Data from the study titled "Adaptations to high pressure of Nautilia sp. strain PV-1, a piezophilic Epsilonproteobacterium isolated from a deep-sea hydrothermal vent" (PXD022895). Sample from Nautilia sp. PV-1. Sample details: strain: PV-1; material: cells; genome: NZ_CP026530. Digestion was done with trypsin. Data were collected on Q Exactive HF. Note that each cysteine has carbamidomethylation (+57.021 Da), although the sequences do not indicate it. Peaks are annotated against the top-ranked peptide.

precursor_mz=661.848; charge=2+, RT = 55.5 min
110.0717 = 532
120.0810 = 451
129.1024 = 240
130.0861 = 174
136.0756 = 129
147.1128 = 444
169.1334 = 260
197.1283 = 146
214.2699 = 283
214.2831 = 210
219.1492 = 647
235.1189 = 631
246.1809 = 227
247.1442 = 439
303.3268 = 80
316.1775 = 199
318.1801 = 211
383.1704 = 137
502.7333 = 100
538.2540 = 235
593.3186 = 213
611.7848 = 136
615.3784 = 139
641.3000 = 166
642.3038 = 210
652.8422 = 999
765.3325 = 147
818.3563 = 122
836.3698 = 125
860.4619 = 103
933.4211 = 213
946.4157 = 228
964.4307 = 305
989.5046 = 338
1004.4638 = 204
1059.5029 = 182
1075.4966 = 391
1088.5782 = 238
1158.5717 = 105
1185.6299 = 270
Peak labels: 110.0717 -> Imm-H, 129.1024 -> y1-H2O+, 130.0861 -> y1-NH3+, 147.1128 -> y1+, 169.1334 -> int(PV-CO), 197.1283 -> int(PV), 235.1189 -> b2+, 246.1809 -> y2+, 316.1775 -> b3-H2O+, 383.1704 -> b7++, 593.3186 -> y11++, 615.3784 -> y6+, 652.8422 -> prec-H2O++, 765.3325 -> b7+, 818.3563 -> b8-H2O+, 836.3698 -> b8+, 860.4619 -> y8+, 946.4157 -> b9-H2O+, 964.4307 -> b9+, 989.5046 -> y9+, 1059.5029 -> b10-H2O+, 1088.5782 -> y10+, 1158.5717 -> b11-H2O+, 1185.6299 -> y11+
Putative IDs:
1) HPVENMGAQLVK	99%
Mods: none | Elemental formula: C57H95N17O17S | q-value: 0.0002 | Precursor neutral mass: 1321.681 Da | Order taken from the database: N5-M6